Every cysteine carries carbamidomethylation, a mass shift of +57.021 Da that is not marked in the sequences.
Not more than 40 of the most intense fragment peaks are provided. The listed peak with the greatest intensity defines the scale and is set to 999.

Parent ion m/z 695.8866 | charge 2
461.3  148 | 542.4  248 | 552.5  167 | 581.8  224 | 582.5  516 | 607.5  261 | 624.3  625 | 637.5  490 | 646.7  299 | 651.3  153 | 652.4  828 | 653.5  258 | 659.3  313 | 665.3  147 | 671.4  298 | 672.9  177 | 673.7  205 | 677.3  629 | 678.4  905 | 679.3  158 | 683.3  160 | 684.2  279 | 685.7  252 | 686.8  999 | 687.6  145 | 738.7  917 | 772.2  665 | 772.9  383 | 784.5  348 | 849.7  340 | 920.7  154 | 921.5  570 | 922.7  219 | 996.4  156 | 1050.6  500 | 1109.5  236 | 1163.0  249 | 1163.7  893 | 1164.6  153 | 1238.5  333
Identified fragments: {"y4": 542.4, "y5": 671.4, "y6": 784.5, "y7": 921.5, "y7++": 461.3, "y8": 1050.6, "y9": 1163.7, "y9++": 582.5, "y10++": 646.7, "b5": 607.5, "b8": 996.4, "b9": 1109.5, "b10": 1238.5, "prec-H2O++": 686.8, "y9 isotope": 1164.6}
Peptide: VQLEHLEFLEK[Label:13C(6)] [0.99]
Formula: C58[13C]6H101N15O19 | Calculated monoisotopic mass: 1389.7599 Da | Cleavages seen: 10 of 10 | Source protein: 1-phosphatidylinositol 4,5-bisphosphate phosphodiesterase (Plcb4, Q91UZ1) | Protein's organism: Mus musculus | Observed mass: 1389.759 Da

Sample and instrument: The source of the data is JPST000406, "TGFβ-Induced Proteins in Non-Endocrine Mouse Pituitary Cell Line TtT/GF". The sample derives from Mus musculus. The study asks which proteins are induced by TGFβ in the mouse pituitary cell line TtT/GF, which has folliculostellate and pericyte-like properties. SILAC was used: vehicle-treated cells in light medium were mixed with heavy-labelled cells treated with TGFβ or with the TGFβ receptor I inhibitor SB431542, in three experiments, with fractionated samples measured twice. Sample details: strain: TtT/GF; material: cultured cells; silac mix: vehicle (light) and SB431542 TGFβ receptor I inhibitor (heavy); fraction: fraction 5. The digesting enzyme was trypsin. Acquisition was done on LTQ Orbitrap. MS2 resolution: low (0.5 m/z tolerance).